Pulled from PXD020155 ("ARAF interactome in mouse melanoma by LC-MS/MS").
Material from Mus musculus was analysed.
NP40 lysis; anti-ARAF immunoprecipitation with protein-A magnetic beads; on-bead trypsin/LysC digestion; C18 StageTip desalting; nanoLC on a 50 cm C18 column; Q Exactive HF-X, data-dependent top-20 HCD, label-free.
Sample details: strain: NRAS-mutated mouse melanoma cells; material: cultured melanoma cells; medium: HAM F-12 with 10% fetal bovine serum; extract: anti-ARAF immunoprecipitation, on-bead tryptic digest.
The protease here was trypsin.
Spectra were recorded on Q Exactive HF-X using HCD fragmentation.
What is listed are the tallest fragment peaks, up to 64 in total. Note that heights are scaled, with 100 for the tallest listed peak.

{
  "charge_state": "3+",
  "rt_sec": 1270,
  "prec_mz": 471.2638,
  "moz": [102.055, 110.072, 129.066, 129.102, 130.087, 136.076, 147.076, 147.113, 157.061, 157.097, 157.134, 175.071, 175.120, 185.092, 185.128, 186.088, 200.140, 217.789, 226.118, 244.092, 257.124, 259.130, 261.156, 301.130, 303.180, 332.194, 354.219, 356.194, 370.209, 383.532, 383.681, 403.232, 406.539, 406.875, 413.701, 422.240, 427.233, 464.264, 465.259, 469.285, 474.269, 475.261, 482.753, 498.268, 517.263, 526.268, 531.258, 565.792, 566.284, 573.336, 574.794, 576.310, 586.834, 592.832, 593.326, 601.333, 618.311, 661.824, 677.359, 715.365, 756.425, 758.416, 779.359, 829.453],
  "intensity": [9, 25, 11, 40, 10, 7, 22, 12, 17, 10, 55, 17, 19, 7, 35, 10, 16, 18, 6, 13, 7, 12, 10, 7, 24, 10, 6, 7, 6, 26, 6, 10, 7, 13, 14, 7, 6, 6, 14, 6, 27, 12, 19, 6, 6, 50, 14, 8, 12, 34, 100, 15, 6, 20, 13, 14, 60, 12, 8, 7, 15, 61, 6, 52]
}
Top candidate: NLLRTHTTAASAR, 90%
Modifications: none | Monoisotopic mass: 1410.7692 Da | Precursor error: +0.3 ppm | Explained intensity: 11% | Species: Mus musculus
Annotation: imm(H) = 110.072, y1 = 175.120, a2 = 200.140, parent-H2O³⁺ = 465.259, y5 = 475.261, y6 = 576.310, y11²⁺ = 592.832, y7 = 677.359
Another precursor seems to contribute: IAGQVAAANK [z=2] - y1 = 147.113, b2 = 185.128, y2 = 261.156, y3 = 332.194, b4 = 370.209, y4 = 403.232, y5 = 474.269, y6 = 573.336, y8 = 758.416, y9 = 829.453